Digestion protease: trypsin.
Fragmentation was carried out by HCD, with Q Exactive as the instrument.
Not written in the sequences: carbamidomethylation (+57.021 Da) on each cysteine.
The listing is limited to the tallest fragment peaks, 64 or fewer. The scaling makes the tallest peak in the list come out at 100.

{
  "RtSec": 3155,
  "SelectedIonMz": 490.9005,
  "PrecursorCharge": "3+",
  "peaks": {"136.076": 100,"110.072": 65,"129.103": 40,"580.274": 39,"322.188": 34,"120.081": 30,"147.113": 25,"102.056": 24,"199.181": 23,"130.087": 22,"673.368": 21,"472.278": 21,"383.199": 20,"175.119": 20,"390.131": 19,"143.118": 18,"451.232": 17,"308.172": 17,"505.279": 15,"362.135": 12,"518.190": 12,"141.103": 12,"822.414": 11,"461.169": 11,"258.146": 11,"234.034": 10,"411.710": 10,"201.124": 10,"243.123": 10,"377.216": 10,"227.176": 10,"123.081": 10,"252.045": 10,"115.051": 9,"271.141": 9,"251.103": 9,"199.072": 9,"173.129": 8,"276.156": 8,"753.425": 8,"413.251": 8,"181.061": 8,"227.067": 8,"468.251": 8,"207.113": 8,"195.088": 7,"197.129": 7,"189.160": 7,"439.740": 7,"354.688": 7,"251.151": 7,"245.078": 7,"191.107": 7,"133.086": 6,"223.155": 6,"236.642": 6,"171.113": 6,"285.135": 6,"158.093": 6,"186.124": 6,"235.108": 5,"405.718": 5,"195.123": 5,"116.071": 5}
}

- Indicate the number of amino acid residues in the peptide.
  Residue count: 11.

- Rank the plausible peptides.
  1. EDYAGLK[GG]EEFR, 99%

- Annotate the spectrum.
  136.076 imm Y, 580.274 y4, 322.188 y2, 120.081 imm F, 102.056 a1, 175.119 y1, 390.131 b3-18, 451.232 y3, 518.190 b5-18, 822.414 y5, 461.169 b4-18, 411.710 y5^2+, 413.251 internal GLK[GG], 227.067 b2-18, 468.251 y6^2+, 245.078 b2, 158.093 y1-17

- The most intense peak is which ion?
  That's imm Y at m/z 136.076, in other words the immonium ion of tyrosine.

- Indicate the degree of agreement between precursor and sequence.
  Calc. m/z 490.9002, error +0.7 ppm.